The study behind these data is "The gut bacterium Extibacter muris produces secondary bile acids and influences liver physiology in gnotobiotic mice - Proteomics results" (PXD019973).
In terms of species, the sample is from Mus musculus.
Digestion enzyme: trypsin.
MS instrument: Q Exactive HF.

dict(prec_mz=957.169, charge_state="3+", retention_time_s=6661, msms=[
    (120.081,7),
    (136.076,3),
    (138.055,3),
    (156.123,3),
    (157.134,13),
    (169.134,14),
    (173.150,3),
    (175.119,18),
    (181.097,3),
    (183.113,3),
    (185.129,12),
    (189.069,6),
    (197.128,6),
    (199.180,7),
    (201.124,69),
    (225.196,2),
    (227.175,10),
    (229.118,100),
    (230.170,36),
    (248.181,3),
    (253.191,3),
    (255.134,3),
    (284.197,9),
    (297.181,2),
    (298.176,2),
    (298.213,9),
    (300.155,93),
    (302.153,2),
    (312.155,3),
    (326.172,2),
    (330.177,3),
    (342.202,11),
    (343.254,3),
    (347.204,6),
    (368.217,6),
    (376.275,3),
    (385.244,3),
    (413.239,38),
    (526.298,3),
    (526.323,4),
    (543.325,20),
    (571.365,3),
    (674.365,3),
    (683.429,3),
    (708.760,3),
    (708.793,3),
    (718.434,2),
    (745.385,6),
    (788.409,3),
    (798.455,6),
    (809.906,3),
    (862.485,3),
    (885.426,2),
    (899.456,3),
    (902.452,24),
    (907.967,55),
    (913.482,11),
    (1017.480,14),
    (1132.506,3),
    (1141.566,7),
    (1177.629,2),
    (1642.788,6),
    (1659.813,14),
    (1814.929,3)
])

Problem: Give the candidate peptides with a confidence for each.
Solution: {"DLAILLGMLDPVEK(+229.16)DDNNMPVTAR": "firm"}

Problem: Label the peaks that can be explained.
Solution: 229.118 b2+, 300.155 b3+, 201.124 a2+, 907.967 y14++, 413.239 b4+, 230.170 intact tag, 902.452 y8+, 543.325 y5+, 175.119 y1+, 1017.480 y9+, 169.134 internal-PV-CO, 157.134 internal-LA-CO, 185.129 internal-LA, 913.482 internal-PVEK(+229.16)DD, 227.175 internal-IL, 284.197 internal-LLG, 298.213 internal-LAI, 199.180 internal-IL-CO, 347.204 y3+, 197.128 internal-PV, 745.385 y11++, 798.455 internal-PVEK(+229.16)D, 189.069 internal-GM, 526.323 b5+, 788.409 y7+, 1132.506 y10+, 385.244 a4+, 674.365 y6+, 330.177 y3-NH3+, 526.298 y5-NH3+, 683.429 internal-PVEK(+229.16), 1814.929 y14+, 312.155 internal-DPV, 809.906 y12++, 899.456 y14-NH3++, 302.153 internal-LGM, 326.172 internal-LDP, 885.426 y8-NH3+, 298.176 internal-PVT

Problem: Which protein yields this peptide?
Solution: Peroxiredoxin-6 (Prdx6, O08709), residues 109 to 132.

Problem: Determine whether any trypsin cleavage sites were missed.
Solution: Cleavage was missed after K14, for a total of 1.

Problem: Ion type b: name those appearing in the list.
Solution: b2, b3, b4 and b5.